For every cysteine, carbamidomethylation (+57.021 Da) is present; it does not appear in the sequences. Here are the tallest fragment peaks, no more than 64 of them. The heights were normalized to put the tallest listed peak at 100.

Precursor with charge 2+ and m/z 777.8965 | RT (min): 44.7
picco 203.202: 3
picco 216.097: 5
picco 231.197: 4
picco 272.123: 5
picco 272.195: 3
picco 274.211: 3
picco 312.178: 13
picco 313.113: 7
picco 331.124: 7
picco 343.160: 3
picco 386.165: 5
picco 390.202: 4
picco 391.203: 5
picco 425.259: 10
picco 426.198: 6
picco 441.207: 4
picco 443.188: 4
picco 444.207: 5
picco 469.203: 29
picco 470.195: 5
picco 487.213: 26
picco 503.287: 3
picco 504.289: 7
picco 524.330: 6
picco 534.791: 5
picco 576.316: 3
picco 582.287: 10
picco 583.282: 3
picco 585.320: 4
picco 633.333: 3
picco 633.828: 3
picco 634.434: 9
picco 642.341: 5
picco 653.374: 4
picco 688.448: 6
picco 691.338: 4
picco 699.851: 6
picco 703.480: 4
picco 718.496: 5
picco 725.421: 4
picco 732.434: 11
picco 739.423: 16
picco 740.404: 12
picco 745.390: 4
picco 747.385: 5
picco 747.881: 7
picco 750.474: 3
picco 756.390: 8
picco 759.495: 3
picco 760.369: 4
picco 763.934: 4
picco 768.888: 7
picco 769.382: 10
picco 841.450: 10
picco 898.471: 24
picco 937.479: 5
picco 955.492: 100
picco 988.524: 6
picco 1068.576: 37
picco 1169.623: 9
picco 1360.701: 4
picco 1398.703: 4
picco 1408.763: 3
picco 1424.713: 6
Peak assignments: 312.178 (y2 +HR); 425.259 (y3 +I); 524.330 (y4 +V); 653.374 (y5 +E); 740.404 (y6 +S); 841.450 (y7 +T); 898.471 (y8 +G); 955.492 (y9 +G); 1068.576 (y10 +L); 534.791 (y10 2+); 1169.623 (y11 +T); 585.320 (y11 2+); 642.341 (y12 2+ +N); 1398.703 (y13 +D); 699.851 (y13 2+); 272.123 (b2 +[Carbamyl]-LD); 386.165 (b3 +N); 487.213 (b4 +T); 937.479 (y9-H2O); 576.316 (y11-H2O 2+); 633.333 (y12-H2O 2+); 633.828 (y12-NH3 2+); 691.338 (y13-NH3 2+); 469.203 (b4-H2O); 582.287 (b5-H2O); 768.888 (prec-H2O 2+); 769.382 (prec-NH3 2+); 216.097 (internal NT); 313.113 (internal DNT-H2O); 331.124 (internal DNT); 444.207 (internal DNTL)
First choice: [Carbamyl]-LDNTLGGTSEVIHR [0.99]
Modified residues: carbamylation on the N-terminus | Chemical formula: C64H107N21O24 | Calculated monoisotopic mass: 1553.7798 Da | Mass error: -0.9 ppm | Intensity explained: 69% | Bonds covered: 12 of 13 | From protein: Paired amphipathic helix protein Sin3a (SIN3A, Q96ST3) | Species: Homo sapiens | Precursor neutral mass: 1553.778 Da | Order not fixed by the main ion series: H13-R14

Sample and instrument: Biological source: Homo sapiens. Sample details: strain: BT-474; material: cultured breast cancer cells; extract: full proteome, hydrophilic strong anion exchange fractionation; fraction: 8. Cleaved with trypsin. Peptide fragmentation: HCD.